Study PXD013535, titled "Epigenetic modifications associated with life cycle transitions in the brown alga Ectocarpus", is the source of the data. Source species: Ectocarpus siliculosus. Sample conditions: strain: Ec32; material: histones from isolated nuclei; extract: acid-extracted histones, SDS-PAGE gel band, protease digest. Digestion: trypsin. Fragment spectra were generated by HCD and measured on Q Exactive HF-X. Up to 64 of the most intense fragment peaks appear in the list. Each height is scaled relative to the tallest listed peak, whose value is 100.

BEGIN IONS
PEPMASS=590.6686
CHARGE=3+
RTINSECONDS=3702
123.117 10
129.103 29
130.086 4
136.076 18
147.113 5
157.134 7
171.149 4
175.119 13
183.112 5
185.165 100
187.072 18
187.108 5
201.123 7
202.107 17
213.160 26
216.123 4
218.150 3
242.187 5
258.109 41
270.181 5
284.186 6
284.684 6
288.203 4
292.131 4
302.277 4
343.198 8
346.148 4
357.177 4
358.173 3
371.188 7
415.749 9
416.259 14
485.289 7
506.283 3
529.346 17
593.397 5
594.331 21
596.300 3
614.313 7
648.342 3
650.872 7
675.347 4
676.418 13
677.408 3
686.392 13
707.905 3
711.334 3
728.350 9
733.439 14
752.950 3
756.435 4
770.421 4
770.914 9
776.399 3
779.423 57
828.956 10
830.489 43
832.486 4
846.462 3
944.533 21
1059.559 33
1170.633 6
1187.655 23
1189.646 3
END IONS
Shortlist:
  LVGEAIKDNPGFIQLR (99%)
Modified residues: none; Molecular formula: C80H132N22O23; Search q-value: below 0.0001; Residues the ladder does not order: none
Interpreted peaks:
mz,ion
185.165,a2
779.423,y14++
830.489,y7
258.109,internal-GEA
1059.559,y9
213.160,b2
1187.655,y10
944.533,y8
594.331,y10++
187.072,internal-GE
529.346,y4
416.259,y3
733.439,y6
686.392,y12++
676.418,y5
175.119,y1
828.956,y15++
415.749,y7++
770.914,y14-NH3++
650.872,y11++
1170.633,y10-NH3
270.181,b3
242.187,a3
288.203,y2
770.421,y14-H2O++
357.177,internal-VGEA
358.173,internal-KDN